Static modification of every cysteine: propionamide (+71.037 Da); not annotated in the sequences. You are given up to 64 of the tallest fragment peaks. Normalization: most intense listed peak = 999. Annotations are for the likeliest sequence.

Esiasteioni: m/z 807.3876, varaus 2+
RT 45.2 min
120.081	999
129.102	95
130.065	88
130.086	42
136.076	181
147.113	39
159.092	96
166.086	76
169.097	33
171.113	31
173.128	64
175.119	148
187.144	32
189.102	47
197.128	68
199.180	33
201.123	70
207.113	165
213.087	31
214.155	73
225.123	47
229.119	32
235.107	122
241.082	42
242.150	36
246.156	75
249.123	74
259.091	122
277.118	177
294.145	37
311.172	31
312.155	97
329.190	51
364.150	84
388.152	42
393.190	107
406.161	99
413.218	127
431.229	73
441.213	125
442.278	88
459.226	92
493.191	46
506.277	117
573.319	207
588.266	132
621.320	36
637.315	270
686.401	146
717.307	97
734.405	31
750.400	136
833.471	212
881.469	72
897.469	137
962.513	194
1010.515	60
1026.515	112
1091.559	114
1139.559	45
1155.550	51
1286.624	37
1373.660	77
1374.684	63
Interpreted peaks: [(175.119, "y1 +R"), (246.156, "y2 +A"), (393.190, "y3 +M[Oxidation]"), (506.277, "y4 +L"), (637.315, "y5 +M"), (750.400, "y6 +I"), (897.469, "y7 +F"), (1026.515, "y8 +E"), (1155.550, "y9 +E"), (225.123, "b2 +[Gln->pyro-Glu]-QL"), (312.155, "b3 +S"), (459.226, "b4 +F"), (588.266, "b5 +E"), (717.307, "b6 +E"), (442.278, "y4-CH4SO"), (573.319, "y5-CH4SO"), (686.401, "y6-CH4SO"), (833.471, "y7-CH4SO"), (962.513, "y8-CH4SO"), (1091.559, "y9-CH4SO"), (207.113, "b2-H2O"), (294.145, "b3-H2O"), (441.213, "b4-H2O"), (197.128, "a2"), (431.229, "a4"), (173.128, "internal-LS-CO"), (201.123, "internal-LS"), (235.107, "internal-SF"), (241.082, "internal-EE-H2O"), (249.123, "internal-FE-CO"), (259.091, "internal-EE"), (277.118, "internal-FE"), (364.150, "internal-SFE"), (388.152, "internal-FEE-H2O"), (406.161, "internal-FEE"), (493.191, "internal-SFEE"), (120.081, "imm(F)")]
Candidates, best first: {"[Gln->pyro-Glu]-QLSFEEFIMLM[Oxidation]AR": "99%"}
Modified residues: cyclisation to pyroglutamate on the N-terminus and oxidation on M11
Elemental formula: C73H112N16O21S2
Precursor mass error: -1.4 ppm
Matched intensity: 76%
Backbone bonds with an ion: 11 of 12
From protein: Protein S100-A9 (S100A9, P06702)
Protein positions: 73-85
Observed mass: 1612.761 Da
Order taken from the database: Q1-L2

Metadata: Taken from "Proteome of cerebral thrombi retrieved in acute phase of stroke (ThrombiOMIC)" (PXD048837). The sample comes from Homo sapiens. Recorded for this sample: material: cerebral thrombus; clinical group: acute ischemic stroke with large vessel occlusion; treatment: mechanical thrombectomy; extract: gel portion 130-40 kDa, in-gel tryptic digest. Protein cleavage by trypsin. Data were collected with HCD fragmentation on Q Exactive.